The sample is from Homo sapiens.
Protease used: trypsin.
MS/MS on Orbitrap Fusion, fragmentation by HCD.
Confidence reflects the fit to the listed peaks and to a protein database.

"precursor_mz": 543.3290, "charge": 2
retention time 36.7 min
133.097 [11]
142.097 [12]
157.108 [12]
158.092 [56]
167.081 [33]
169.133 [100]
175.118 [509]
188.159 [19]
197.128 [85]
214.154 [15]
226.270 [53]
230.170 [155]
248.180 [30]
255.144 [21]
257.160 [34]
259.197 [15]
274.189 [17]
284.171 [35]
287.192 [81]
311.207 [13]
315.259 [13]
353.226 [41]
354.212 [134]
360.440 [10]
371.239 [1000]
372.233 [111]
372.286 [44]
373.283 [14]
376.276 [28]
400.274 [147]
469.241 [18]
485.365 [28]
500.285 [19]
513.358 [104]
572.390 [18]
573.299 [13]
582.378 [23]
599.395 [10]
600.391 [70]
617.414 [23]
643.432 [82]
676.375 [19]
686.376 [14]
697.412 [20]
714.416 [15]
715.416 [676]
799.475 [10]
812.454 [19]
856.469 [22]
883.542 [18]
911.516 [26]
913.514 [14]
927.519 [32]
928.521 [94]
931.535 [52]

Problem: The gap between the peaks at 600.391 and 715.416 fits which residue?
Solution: The spacing of 115.025 matches aspartate (D), whose residue mass is 115.027.

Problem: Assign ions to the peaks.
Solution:
y1 +R	175.118
y2 +V	274.189
y3 +P	371.239
y5 +SD	573.299
y6 +L	686.376
b1 +(tmt)-G	287.192
b2 +L	400.274
b3 +L	513.358
b4 +S	600.391
b5 +D	715.416
y1-H2O	157.108
y1-NH3	158.092
y2-NH3	257.160
y3-H2O	353.226
y3-NH3	354.212
y4-NH3	469.241
b4-H2O	582.378
b5-H2O	697.412
a1	259.197
a3	485.365
internal PV-CO	169.133
internal PV	197.128
cleaved tag	230.170

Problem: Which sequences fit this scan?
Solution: (tmt)-GLLSDPVR
P(correct): 99%
Other possibilities: -

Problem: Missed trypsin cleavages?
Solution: None.